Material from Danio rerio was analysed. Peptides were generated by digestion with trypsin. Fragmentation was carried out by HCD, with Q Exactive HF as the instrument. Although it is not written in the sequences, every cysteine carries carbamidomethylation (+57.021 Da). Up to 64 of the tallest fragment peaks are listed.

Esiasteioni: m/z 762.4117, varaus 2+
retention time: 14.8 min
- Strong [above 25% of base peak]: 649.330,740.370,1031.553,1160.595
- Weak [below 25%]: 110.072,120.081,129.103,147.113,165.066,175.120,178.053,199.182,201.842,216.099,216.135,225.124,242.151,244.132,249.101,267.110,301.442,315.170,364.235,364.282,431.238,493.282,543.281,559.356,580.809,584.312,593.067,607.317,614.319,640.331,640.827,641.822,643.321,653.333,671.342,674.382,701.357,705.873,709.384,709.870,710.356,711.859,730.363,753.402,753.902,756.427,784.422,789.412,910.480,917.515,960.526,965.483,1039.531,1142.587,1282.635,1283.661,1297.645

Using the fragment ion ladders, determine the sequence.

The precursor appears at m/z 762.4117 with charge 2+; its neutral mass is 1522.809 Da.

Reading the y ions from the C-terminus, with water plus a proton (19.018) as the start:
y1 175.120: +156.102 = R
y ion 559.356: +384.236 = a gap, left open
y ion 674.382: +115.026 = D
y ion 789.412: +115.030 = D
y ion 917.515: +128.103 = K
y ion 1031.553: +114.038 = N
y ion 1160.595: +129.042 = E
y ion 1297.645: +137.050 = H
Delta (MH+ - last y): 226.17 = a gap consistent with L/I + L/I

b series, reading in from the N-terminus, initial value a proton (1.007):
b ion 364.235: +363.228 = a gap, left open
b ion 493.282: +129.047 = E
b ion 607.317: +114.035 = N
b ion 965.483: +358.166 = a gap, left open

Sequence with mass gaps: <226.17>HENKDD<384.236>R.

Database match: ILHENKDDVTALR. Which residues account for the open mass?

The gap of 226.17 is IL, calculated 226.168.
The gap of 384.236 is VTAL, calculated 384.237.
Whole peptide: calculated 1522.810 Da, measured 1522.809.

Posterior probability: 0.99
Interpreted peaks: 110.072 = imm(H), 175.120 = y1, 199.182 = a2, 216.135 = int KD-CO, 244.132 = int KD, 249.101 = int HE-H2O, 267.110 = int HE, 364.235 = b3, 493.282 = b4, 559.356 = y5, 580.809 = y10++, 607.317 = b5, 640.331 = y11-H2O++, 640.827 = y11-NH3++, 649.330 = y11++, 674.382 = y6, 705.873 = y12++, 753.402 = precursor-H2O++, 753.902 = precursor-NH3++, 789.412 = y7, 917.515 = y8, 965.483 = b8, 1031.553 = y9, 1142.587 = y10-H2O, 1160.595 = y10, 1297.645 = y11